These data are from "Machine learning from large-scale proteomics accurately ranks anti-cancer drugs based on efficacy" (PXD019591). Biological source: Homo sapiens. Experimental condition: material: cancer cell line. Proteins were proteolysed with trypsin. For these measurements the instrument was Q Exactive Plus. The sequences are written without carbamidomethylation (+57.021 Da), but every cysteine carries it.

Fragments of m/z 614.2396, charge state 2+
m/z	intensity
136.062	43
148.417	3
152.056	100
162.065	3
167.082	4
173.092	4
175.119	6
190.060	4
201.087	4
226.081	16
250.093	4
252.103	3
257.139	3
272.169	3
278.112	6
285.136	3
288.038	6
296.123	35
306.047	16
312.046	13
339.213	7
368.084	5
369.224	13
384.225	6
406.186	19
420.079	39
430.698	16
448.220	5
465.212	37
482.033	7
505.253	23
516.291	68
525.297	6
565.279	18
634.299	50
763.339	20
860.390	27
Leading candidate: AES[Phospho]PEEVACR (confidence 0.99)
Chemical formula: C45H75N14O22PS; Calculated mass: 1226.4639 Da; Explained intensity: 33%; Bonds covered: 7 of 9; Measured neutral mass: 1226.465 Da; Order not fixed by the main ion series: A1-E2, A8-C9
Peak identities: 173.09 a2; 175.12 y1; 201.09 b2; 368.08 b3; 406.19 y3; 430.70 y7^2; 465.21 y8-H3PO4^2; 505.25 y4; 634.30 y5; 763.34 y6; 860.39 y7